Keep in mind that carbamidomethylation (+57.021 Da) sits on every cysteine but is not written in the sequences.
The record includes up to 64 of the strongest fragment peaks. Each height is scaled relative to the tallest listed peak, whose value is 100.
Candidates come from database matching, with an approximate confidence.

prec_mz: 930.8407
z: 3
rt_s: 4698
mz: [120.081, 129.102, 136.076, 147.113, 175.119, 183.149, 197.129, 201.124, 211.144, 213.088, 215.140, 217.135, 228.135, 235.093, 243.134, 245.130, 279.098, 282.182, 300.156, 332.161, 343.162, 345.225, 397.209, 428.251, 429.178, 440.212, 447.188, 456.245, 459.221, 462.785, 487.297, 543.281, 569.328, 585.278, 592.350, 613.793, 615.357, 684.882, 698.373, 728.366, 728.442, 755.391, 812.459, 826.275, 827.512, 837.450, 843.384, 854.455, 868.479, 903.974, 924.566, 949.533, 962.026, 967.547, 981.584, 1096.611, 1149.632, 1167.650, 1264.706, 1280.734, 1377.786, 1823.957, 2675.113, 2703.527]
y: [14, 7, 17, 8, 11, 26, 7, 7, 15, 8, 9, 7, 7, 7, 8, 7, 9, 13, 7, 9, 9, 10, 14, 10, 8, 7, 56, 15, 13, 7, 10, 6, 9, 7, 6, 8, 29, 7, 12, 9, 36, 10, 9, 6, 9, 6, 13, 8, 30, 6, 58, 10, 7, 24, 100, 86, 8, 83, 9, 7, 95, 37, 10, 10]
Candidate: AGVDILELGVPFSDPIADGPVIQAAGLR
Assignment confidence: confident, 99%
Could also be: none in contention
Matched intensity: 82%
Bonds covered: 19 of 27
What each peak is: [(175.12, "y1"), (345.23, "y3"), (487.30, "y5"), (615.36, "y6"), (728.44, "y7"), (827.51, "y8"), (924.57, "y9"), (462.79, "y9(2+)"), (981.58, "y10"), (1096.61, "y11"), (1167.65, "y12"), (1280.73, "y13"), (1377.79, "y14"), (1823.96, "y18"), (962.03, "y19(2+)"), (228.14, "b3"), (343.16, "b4"), (456.25, "b5"), (569.33, "b6"), (698.37, "b7"), (868.48, "b9"), (967.55, "b10"), (1149.63, "y12-H2O"), (903.97, "y18-NH3(2+)"), (949.53, "b10-H2O"), (428.25, "a5"), (183.15, "int. PI-CO"), (197.13, "int. VP"), (211.14, "int. PI"), (213.09, "int. DP"), (215.14, "int. LE-CO"), (217.14, "int. PF-CO"), (243.13, "int. LE"), (245.13, "int. PF"), (282.18, "int. PIA"), (300.16, "int. ELG"), (332.16, "int. PFS"), (397.21, "int. DPIA"), (447.19, "int. PFSD"), (120.08, "F immonium")]

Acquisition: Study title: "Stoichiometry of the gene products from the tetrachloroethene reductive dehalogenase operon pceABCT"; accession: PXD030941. The proteins had been digested by trypsin. Acquisition instrument: Orbitrap Exploris 480.